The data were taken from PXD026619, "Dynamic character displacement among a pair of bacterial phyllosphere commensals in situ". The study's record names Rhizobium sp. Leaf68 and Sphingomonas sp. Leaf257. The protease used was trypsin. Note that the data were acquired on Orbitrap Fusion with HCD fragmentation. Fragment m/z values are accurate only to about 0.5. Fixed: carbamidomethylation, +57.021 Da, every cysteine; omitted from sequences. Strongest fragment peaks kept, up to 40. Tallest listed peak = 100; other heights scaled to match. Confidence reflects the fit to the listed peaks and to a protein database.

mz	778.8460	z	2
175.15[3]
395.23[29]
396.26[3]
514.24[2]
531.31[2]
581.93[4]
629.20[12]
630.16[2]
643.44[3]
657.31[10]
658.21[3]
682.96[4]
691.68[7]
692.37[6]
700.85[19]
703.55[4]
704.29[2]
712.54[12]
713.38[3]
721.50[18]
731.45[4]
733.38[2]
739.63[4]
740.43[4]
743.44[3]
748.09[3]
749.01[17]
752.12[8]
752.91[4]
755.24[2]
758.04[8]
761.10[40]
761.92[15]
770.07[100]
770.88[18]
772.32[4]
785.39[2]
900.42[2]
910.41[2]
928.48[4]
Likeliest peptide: DANRGDRDFDYGR
ID confidence: 99%
PTMs: none; Chemical formula: C63H93N23O24; Theoretical neutral mass: 1555.6764 Da; Precursor mass error: +0.7 ppm; Explained intensity: 53%; Backbone bonds with an ion: 7 of 12
Assigned peaks: {"y1": 175.15, "y3": 395.23, "y3 isotope": 396.26, "b5": 514.24, "b6": 629.20, "b6 isotope": 630.16, "y5": 657.31, "y5 isotope": 658.21, "y12-H2O++": 712.54, "y12++": 721.50, "p-H2O++": 770.07, "y6": 772.32, "b7": 785.39, "b8": 900.42, "y7-H2O": 910.41, "y7": 928.48}